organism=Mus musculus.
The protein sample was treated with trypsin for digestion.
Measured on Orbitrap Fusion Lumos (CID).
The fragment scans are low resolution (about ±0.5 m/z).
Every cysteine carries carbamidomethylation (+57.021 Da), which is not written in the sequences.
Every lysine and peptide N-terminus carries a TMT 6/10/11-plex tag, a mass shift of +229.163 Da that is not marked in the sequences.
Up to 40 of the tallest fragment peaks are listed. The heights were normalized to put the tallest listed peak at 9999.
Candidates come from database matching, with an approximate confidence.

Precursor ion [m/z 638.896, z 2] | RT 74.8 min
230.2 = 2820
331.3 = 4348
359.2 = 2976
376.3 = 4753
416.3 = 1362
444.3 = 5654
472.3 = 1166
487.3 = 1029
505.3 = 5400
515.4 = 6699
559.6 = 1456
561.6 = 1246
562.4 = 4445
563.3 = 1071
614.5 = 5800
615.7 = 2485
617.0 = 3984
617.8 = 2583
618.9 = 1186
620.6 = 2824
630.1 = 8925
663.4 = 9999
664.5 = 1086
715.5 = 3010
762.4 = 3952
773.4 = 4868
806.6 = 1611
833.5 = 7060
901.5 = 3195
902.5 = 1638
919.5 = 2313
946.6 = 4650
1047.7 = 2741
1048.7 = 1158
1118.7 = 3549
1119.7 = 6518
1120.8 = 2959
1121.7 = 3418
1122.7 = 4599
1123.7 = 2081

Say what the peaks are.
376.3 -> y(1) +K, 505.3 -> y(2) +E, 562.4 -> y(3) +G, 663.4 -> y(4) +T, 762.4 -> y(5) +V, 833.5 -> y(6) +A, 946.6 -> y(7) +I, 331.3 -> b(1) +T, 444.3 -> b(2) +I, 515.4 -> b(3) +A, 614.5 -> b(4) +V, 715.5 -> b(5) +T, 901.5 -> b(7) +GE, 359.2 -> y(1)-NH3, 416.3 -> a(2), 487.3 -> a(3) or y(2)-H2O, 630.1 -> precursor-H2O^2+, 563.3 -> y(3) 13C, 615.7 -> b(4) 13C, 664.5 -> y(4) 13C, 902.5 -> b(7) 13C

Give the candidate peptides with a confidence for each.
TIAVTGEK [0.99]